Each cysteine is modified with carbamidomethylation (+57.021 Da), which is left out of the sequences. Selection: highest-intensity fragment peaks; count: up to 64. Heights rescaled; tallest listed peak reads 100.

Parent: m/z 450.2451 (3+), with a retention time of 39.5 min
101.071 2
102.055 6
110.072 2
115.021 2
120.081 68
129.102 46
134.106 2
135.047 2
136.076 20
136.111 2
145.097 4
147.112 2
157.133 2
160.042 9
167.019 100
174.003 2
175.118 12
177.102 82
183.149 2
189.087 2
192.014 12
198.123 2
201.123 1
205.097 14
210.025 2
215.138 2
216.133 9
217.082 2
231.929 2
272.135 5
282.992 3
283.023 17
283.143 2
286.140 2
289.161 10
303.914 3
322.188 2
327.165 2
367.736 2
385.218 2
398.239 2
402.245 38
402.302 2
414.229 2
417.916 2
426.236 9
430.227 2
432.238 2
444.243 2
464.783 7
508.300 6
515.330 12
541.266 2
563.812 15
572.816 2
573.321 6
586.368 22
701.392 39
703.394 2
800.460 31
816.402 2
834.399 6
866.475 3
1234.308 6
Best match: GFESKVDAILNR
Assignment confidence: high
Other contenders: none in contention
PTMs: none
Formula: C59H97N17O19
Explained intensity: 58%
Cleavages seen: 10 of 11
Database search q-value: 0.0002
Protein: Collagen alpha-3(VI) chain (COL6A3, P12111)
Organism: Homo sapiens
Measured neutral mass: 1347.713 Da
Order taken from the database: G1-F2
Annotation:
ion	m/z
y1+	175.118
y2+	289.161
y3+	402.245
y4+	515.330
y5+	586.368
y6+	701.392
y7+	800.460
y8++	464.783
y9++	508.300
y10++	572.816
b2+	205.097
b8+	834.399
y2-NH3+	272.135
y3-NH3+	385.218
y10-H2O++	563.812
a2+	177.102
precursor-H2O+++	444.243
int. ES-CO	189.087
int. SK-H2O	198.123
int. SK	216.133
int. ES	217.082
int. VDA	286.140
int. SKVD	430.227
Imm-E	102.055
Imm-F	120.081

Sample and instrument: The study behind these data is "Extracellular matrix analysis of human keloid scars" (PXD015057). Source species: Homo sapiens. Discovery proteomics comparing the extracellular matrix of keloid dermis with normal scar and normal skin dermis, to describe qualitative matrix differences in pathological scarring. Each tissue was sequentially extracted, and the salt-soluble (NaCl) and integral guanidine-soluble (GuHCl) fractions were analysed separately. The sample: material: dermis (de-epithelialized skin); extract: 0.5 M sodium chloride (loosely bound ECM fraction). Protease used: trypsin. MS/MS acquired on Q Exactive.